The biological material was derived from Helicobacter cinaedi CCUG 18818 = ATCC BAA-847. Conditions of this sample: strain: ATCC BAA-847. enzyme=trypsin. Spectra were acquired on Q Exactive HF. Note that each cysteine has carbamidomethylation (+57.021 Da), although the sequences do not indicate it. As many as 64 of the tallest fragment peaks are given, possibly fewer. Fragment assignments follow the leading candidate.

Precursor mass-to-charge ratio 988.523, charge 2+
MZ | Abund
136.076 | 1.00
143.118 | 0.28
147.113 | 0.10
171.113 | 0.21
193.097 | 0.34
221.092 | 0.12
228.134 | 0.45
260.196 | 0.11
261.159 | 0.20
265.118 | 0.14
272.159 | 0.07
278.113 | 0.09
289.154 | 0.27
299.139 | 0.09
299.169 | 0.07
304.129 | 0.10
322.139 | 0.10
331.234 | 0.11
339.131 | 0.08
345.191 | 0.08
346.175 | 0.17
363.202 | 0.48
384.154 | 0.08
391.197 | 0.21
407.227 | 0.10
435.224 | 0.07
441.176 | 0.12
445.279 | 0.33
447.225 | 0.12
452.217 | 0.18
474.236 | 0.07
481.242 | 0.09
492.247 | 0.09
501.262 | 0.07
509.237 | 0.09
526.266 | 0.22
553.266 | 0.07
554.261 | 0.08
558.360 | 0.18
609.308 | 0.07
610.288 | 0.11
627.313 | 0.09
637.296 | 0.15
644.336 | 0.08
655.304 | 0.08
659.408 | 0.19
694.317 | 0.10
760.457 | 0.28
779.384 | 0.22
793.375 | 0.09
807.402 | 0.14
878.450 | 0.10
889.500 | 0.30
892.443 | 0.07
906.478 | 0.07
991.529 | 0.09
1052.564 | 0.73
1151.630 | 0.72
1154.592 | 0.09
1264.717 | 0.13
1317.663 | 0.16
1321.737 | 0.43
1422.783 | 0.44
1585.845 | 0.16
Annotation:
ion	m/z
y1	147.11
y2	260.20
y3	331.23
y4	445.28
y5	558.36
y6	659.41
y7	760.46
y8	889.50
y9	1052.56
y10	1151.63
y11	1264.72
y12	1321.74
y13	1422.78
y14	1585.85
b2	171.11
b3	228.13
b4	391.20
b5	554.26
b6	655.30
b6-H2O	637.30
b7-H2O	694.32
b8-H2O	807.40
b9-H2O	906.48
a2	143.12
a4	363.20
a5	526.27
a6	627.31
int(GY-CO)	193.10
int(GY)	221.09
int(YT)	265.12
int(TGI)	272.16
int(LNA)	299.17
int(YTG-H2O)	304.13
int(YTG)	322.14
int(GYY)	384.15
int(YTGI)	435.22
imm. Y	136.08
Peptide call: GLGYYTGIVYETTLNALK - 99%
Mods: none
Molecular formula: C92H142N20O28
Backbone bonds with an ion: 16 of 17
From protein: Histidine--tRNA ligase (hisS, A0AAI8QH06)
Measured neutral mass: 1975.031 Da
Residues whose order the peaks leave open: G1-L2
Another precursor seems to contribute: LGYNNVYYLVGGFNAWK [z=2] - y7 779.38, y8 878.45, y9 991.53, y10 1154.59, y11 1317.66